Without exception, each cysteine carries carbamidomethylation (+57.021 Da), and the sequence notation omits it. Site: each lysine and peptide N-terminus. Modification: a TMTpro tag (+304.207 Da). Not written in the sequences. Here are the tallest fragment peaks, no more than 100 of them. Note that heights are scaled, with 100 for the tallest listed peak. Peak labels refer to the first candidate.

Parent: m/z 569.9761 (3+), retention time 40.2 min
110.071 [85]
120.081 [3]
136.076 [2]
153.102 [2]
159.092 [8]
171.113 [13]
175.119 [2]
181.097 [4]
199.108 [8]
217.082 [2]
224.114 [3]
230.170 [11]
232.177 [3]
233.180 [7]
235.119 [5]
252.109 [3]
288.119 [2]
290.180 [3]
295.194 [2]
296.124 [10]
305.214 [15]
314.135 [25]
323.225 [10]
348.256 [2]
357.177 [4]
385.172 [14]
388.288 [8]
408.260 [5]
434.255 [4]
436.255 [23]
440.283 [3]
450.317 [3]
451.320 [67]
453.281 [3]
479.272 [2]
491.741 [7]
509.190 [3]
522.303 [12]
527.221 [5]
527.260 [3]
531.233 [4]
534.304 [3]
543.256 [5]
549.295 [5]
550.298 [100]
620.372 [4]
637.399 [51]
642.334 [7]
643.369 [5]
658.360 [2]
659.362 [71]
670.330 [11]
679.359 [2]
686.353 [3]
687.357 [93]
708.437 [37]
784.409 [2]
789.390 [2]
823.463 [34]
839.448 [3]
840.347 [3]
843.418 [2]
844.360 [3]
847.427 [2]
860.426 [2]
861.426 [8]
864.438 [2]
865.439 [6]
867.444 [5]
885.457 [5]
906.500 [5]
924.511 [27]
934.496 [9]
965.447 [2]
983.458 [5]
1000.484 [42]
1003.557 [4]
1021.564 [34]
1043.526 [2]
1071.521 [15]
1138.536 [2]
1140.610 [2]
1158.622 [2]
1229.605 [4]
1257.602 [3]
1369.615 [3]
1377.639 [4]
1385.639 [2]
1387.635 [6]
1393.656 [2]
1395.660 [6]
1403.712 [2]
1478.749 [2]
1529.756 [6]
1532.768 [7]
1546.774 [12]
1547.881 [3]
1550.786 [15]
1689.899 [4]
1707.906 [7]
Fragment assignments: y1 +K 451.320, y2 +W 637.399, y3 +A 708.437, y4 +D 823.463, y5 +T 924.511, y6 +P 1021.564, y7 +H 1158.622, b1 +M 436.255, b2 +N 550.298, b3 +H 687.357, b4 +P 784.409, b5 +T 885.457, b6 +D 1000.484, b7 +A 1071.521, b8 +W 1257.602, y2-NH3 620.372, y5-H2O 906.500, y6-H2O 1003.557, y7-H2O 1140.610, b3-NH3 670.330, b5-H2O 867.444, b6-NH3 983.458, b6-H2O^2+ 491.741, b7-H2O^2+ 527.260, a1 408.260, a2 522.303, a3 659.362, a7 1043.526, a8 1229.605, precursor 1707.906, int PT-CO 171.113, int PT-H2O 181.097, int PT 199.108, int TD 217.082, int NH-CO 224.114, int HP 235.119, int NH 252.109, int TDA 288.119, int PTD-H2O 296.124, int PTD 314.135, int PTDA 385.172, imm(H) 110.071, imm(W) 159.092, cleaved tag 305.214
Ranked matches:
1. MNHPTDAWK (confidence 0.99)
Modifications: only the fixed ones
Taxon: Rattus norvegicus
Observed mass: 1706.906 Da
Peptide ends: one end was not made by the enzyme

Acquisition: Organism: Rattus norvegicus. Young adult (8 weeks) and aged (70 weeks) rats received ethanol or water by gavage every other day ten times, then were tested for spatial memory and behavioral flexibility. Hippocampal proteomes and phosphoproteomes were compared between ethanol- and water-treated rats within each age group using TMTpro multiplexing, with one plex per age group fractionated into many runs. The sample: material: hippocampus; time: aged (70 weeks old at start); tmt mix: ethanol gavage and water gavage rats; fraction: 6. Digestion of the proteins employed trypsin. Acquisition instrument: Q Exactive HF.